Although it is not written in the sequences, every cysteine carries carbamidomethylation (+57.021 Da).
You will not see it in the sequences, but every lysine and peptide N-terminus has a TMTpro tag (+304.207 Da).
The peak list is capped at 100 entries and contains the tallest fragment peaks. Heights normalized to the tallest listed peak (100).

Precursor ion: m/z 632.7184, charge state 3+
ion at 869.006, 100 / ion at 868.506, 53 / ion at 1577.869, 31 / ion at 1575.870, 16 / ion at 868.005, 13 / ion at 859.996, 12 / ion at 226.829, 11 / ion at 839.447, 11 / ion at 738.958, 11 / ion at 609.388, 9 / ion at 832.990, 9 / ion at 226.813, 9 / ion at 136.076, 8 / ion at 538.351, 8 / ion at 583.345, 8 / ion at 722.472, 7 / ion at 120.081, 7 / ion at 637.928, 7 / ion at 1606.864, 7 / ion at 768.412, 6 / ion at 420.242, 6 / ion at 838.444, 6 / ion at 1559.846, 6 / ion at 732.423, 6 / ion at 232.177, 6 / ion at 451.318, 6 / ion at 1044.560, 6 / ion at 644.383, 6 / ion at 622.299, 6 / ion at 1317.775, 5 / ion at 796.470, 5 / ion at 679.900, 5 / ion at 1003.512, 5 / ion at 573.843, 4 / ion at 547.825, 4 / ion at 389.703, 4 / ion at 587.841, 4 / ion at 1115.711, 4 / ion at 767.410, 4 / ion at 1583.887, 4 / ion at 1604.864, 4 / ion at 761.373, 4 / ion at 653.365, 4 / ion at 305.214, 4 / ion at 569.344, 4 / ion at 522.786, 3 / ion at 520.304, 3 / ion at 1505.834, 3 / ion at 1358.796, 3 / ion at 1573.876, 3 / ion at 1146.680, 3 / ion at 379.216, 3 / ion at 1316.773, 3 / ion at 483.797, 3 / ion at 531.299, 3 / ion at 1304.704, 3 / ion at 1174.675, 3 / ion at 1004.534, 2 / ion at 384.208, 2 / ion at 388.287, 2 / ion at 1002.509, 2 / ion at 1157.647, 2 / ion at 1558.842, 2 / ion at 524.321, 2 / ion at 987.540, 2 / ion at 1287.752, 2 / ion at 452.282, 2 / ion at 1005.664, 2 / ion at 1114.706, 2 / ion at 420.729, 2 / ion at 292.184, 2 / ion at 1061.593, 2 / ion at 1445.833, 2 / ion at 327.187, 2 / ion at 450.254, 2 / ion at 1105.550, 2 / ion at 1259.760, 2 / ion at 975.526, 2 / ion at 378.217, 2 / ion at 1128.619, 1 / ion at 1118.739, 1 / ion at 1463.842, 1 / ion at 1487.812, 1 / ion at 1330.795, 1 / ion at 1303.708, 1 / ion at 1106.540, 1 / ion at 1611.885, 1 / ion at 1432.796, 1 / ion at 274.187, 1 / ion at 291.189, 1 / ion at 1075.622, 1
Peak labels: 738.958 is y11++, 609.388 is y3, 538.351 is y2, 722.472 is y4, 637.928 is y9++, 420.242 is b1, 451.318 is y1, 1044.560 is b7-NH3, 644.383 is b9++, 622.299 is b3, 679.900 is b10++, 389.703 is b4++, 587.841 is b8++, 761.373 is b4-NH3, 305.214 is cleaved tag, 522.786 is b7-NH3++, 1358.796 is b10, 1146.680 is a8, 531.299 is b7++, 1174.675 is b8, 1157.647 is b8-NH3, 987.540 is b6-NH3, 1287.752 is b9, 1005.664 is y7, 1061.593 is b7, 1445.833 is b11, 1259.760 is a9, 1118.739 is y8, 1330.795 is a10
Best candidate: DSDRILGILASK (0.99)
Modifications: only the fixed ones
Molecular formula: C71[13C]14H148N18[15N]4O25
Monoisotopic mass: 1895.1337 Da
Mass error: -0.2 ppm
Explained intensity: 22%
Bond coverage: 9 of 11
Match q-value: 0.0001
Precursor neutral mass: 1895.133 Da
Residues whose order the peaks leave open: S2-D3, L6-G7

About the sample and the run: Digestion enzyme: trypsin. Run on Orbitrap Fusion Lumos.